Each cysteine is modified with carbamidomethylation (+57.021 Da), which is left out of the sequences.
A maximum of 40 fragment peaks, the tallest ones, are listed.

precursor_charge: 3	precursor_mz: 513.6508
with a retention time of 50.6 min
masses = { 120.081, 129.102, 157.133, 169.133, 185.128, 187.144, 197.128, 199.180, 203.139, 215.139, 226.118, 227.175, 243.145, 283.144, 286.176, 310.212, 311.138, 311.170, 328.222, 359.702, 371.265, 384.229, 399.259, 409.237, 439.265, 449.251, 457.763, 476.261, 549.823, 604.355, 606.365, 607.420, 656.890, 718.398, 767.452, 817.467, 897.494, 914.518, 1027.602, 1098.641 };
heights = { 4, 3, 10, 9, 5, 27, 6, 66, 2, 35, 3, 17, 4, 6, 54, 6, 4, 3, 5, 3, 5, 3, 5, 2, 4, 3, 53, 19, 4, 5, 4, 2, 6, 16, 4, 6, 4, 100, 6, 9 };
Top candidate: LITLAIPVNKPGRF 0.99
Modified residues: none | Elemental formula: C73H123N19O17 | Calculated monoisotopic mass: 1537.9344 Da | Mass error: -2.5 ppm | Observed mass: 1537.931 Da
Ion assignments: imm(F) (120.081), internal-LA-CO (157.133), internal-PV-CO (169.133), internal-LA (185.128), internal-IT-CO (187.144), internal-PV (197.128), a2 (199.180), internal-IT (215.139), b2 (227.175), internal-NK (243.145), internal-TLA (286.176), b3-H2O (310.212), internal-PVN (311.170), b3 (328.222), y6++ (359.702), internal-ITLA (399.259), y7++ (409.237), internal-PVNK (439.265), y8-NH3++ (449.251), y8++ (457.763), y4 (476.261), y10++ (549.823), y5 (604.355), y11++ (606.365), b6-H2O (607.420), y12++ (656.890), y6 (718.398), y7 (817.467), y8-NH3 (897.494), y8 (914.518), y9 (1027.602), y10 (1098.641)

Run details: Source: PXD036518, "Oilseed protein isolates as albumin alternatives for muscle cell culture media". The sample: organism: Glycine max; material: soybean protein isolate; extract: alkaline extraction, acid precipitation, soluble at pH 7.2, ultrafiltration 3 kDa. The protease here was trypsin. Spectra were recorded on Orbitrap Exploris 480 using HCD fragmentation.